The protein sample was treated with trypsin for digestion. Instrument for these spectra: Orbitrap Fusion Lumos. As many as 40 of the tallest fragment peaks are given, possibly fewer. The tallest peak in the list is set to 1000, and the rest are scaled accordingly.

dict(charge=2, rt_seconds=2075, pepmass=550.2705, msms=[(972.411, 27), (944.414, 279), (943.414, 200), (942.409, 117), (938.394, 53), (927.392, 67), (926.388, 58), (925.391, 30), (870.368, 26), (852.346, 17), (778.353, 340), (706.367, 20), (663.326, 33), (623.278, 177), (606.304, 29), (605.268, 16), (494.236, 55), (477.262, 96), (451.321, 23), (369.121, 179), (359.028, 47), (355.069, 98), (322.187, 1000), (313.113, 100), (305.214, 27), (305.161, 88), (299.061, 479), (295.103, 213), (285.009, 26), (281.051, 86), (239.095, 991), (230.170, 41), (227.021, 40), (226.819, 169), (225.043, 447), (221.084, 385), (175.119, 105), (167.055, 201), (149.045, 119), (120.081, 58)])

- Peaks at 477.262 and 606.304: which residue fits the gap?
  The two peaks differ by 129.042; this matches glutamate (E), residue mass 129.043.

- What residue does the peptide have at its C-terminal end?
  R = arginine.

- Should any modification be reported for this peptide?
  Yes, the peptide carries a TMTpro tag on the N-terminus.

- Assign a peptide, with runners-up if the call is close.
  [TMTpro]-GDEGDFR 99%

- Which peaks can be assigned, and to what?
  175.12: y1, 322.19: y2, 494.24: y4, 623.28: y5, 477.26: b2, 606.30: b3, 663.33: b4, 778.35: b5, 305.16: y2-NH3, 605.27: y5-H2O, 120.08: F immonium, 305.21: whole tag

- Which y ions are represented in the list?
  y1, y2, y4 and y5.

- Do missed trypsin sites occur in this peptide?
  No missed sites.